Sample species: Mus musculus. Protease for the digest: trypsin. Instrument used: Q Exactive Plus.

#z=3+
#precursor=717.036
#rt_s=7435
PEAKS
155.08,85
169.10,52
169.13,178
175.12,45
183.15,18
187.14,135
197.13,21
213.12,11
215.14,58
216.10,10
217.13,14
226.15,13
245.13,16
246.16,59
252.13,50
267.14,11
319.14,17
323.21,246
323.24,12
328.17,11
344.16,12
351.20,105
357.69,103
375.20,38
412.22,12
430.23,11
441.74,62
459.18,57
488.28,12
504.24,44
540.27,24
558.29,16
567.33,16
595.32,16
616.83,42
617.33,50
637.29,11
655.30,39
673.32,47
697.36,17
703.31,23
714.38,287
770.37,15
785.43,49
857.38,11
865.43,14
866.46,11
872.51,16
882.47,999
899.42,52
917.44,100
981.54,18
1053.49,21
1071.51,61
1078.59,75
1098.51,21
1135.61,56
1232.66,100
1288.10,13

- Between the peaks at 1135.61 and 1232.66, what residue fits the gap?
  The two peaks differ by 97.05; this matches proline (P), residue mass 97.05.

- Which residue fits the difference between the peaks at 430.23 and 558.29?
  The residue mass of glutamine (Q) is 128.06, which matches the gap of 128.06.

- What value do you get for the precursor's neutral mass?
  2148.086 Da. Working: subtract the proton mass 1.00728 from the m/z, then multiply by 3.

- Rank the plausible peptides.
  TLSGAQDPFPGPVPAPLEEAR (confident, 99%)

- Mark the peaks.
  175.12	y1
246.16	y2
375.20	y3
504.24	y4
714.38	y6
357.69	y6(2+)
882.47	y8
441.74	y8(2+)
981.54	y9
1078.59	y10
1135.61	y11
1232.66	y12
616.83	y12(2+)
215.14	b2
430.23	b5
558.29	b6
673.32	b7
770.37	b8
917.44	b9
1071.51	b11
697.36	y6-NH3
197.13	b2-H2O
412.22	b5-H2O
540.27	b6-H2O
655.30	b7-H2O
899.42	b9-H2O
1053.49	b11-H2O
187.14	a2
155.08	internal PG
169.10	internal PA
216.10	internal SGA
217.13	internal PF-CO
245.13	internal PF
252.13	internal PGP
344.16	internal SGAQ
351.20	internal PGPV
595.32	internal PFPGPV
617.33	y12(2+) isotope

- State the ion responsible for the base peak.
  Peak m/z 882.47 -> y8: the last 8 residues (PAPLEEAR), charge 1+.